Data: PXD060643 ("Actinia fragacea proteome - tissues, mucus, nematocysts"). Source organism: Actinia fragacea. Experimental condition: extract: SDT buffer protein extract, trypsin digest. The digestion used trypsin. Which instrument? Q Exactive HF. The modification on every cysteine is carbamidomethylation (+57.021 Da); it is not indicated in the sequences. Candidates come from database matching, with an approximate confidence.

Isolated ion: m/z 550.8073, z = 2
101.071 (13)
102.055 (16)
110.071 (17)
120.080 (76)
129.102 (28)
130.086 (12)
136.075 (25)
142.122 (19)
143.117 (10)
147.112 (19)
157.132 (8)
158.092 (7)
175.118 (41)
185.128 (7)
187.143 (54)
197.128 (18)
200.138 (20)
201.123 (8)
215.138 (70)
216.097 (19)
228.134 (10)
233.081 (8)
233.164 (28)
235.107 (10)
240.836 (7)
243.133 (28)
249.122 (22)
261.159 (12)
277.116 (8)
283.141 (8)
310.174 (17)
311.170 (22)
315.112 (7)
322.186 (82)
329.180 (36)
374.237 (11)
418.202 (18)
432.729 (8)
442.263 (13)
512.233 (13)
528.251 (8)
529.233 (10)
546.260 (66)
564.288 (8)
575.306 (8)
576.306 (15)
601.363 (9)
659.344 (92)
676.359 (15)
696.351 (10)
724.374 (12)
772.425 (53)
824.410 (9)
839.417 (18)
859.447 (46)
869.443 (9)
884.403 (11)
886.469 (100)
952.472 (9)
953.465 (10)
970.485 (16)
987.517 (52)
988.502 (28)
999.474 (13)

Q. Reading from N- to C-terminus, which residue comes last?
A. Arginine, symbol R.

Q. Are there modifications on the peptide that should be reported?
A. No.

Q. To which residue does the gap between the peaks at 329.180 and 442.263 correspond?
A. gap=113.083; residue=leucine or isoleucine (L/I); residue mass=113.084

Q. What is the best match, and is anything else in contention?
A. ITNLLQNER
Probability correct: 0.99

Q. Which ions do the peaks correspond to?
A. y7+ (886.469), y5+ (659.344), b2+ (215.138), y4+ (546.260), a2+ (187.143), y6+ (772.425), y8+ (987.517), y1+ (175.118), b3+ (329.180), b3-H2O+ (311.170), internal NL-CO (200.138), internal TN (216.097), y3+ (418.202), b2-H2O+ (197.128), immonium E (102.055), y8-NH3+ (970.485), b4+ (442.263), immonium Q (101.071), y4-NH3+ (529.233), internal NL (228.134), y7-NH3+ (869.443), y4-H2O+ (528.251), y1-NH3+ (158.092)

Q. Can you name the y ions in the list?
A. y1, y3, y4, y5, y6, y7 and y8.